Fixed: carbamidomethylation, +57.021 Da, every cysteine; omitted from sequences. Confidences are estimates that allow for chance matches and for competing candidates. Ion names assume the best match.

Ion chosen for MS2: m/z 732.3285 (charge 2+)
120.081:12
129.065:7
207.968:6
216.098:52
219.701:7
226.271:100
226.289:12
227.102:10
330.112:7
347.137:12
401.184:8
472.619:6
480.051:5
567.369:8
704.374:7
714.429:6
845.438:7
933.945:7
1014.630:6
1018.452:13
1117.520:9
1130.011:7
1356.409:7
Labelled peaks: 1018.452: y8, 1117.520: y9 +V, 216.098: b2 +TN, 347.137: b3 +M, 330.112: b3-NH3, 120.081: imm. F
Proposed sequence: TNMVDFAM[Oxidation]DIYK
Match confidence: probable
Elemental formula: C64H98N14O21S2 | Monoisotopic mass: 1462.6472 Da | Share of listed intensity explained: 33% | Bond coverage: 3 of 11 | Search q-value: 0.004 | Protein match: Eukaryotic translation initiation factor 3 subunit E (CHLRE_12g498100v5, A8JGK5) | Position in protein: 50-61 | Species: Chlamydomonas reinhardtii | Observed mass: 1462.642 Da

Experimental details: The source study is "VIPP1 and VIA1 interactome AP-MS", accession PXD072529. The study covers Synechocystis sp. PCC 6803 and Chlamydomonas reinhardtii. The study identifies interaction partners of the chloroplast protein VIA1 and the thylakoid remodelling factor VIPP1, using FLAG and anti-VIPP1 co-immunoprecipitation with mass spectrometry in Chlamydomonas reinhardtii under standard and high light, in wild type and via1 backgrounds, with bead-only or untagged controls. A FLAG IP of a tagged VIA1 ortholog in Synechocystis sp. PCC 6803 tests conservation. Recorded for this sample: extract: co-immunoprecipitation eluate, in-gel trypsin digest. The peptides result from digestion with trypsin. How were the ions fragmented? By HCD.